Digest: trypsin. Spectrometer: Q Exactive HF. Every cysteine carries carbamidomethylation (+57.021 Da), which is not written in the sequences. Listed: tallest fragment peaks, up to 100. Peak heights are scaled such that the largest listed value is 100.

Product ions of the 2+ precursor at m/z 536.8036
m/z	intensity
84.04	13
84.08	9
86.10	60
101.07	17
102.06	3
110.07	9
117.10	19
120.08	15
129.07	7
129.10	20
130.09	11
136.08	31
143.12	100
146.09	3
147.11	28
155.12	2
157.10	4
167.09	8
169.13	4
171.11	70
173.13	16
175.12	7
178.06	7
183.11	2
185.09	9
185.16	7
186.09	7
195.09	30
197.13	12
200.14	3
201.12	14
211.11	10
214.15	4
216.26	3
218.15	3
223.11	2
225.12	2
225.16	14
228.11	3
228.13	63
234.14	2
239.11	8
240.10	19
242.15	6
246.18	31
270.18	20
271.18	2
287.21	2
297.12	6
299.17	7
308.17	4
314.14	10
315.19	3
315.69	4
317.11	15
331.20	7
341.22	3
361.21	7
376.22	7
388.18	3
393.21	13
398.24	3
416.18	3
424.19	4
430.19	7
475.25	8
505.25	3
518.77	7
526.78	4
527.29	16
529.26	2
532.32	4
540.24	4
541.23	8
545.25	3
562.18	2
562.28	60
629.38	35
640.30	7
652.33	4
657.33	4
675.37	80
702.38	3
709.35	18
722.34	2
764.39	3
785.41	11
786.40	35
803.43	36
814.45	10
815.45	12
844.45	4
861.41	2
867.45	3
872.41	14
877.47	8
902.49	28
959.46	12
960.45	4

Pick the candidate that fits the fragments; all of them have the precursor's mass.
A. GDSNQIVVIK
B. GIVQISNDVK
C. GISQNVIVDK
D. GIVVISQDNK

B

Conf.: secure
Explained peaks: 143.12 [a2], 675.37 [y6], 171.11 [b2], 228.13 [internal VQ], 86.10 [immonium L/I], 562.28 [y5], 803.43 [y7], 786.40 [y7-NH3], 246.18 [y2], 147.11 [y1], 902.49 [y8], 270.18 [b3], 129.10 [y1-H2O], 101.07 [immonium Q], 173.13 [internal IS-CO], 317.11 [internal SND], 201.12 [internal IS], 84.04 [immonium Q-NH3], 393.21 [y7-H2O 2+], 130.09 [y1-NH3], 785.41 [y7-H2O], 84.08 [immonium K-NH3], 475.25 [y4], 430.19 [internal ISND], 361.21 [y3], 242.15 [internal QI], 214.15 [internal QI-CO], 398.24 [b4], 416.18 [internal SNDV], 200.14 [internal VQ-CO], 545.25 [y5-NH3], 341.22 [internal IVQ], 183.11 [internal IS-H2O]
Likely also present: QQGQPPFLR [z=2] - 175.12 [y1], 314.14 [b3], 532.32 [y4], 629.38 [y5], 814.45 [y7]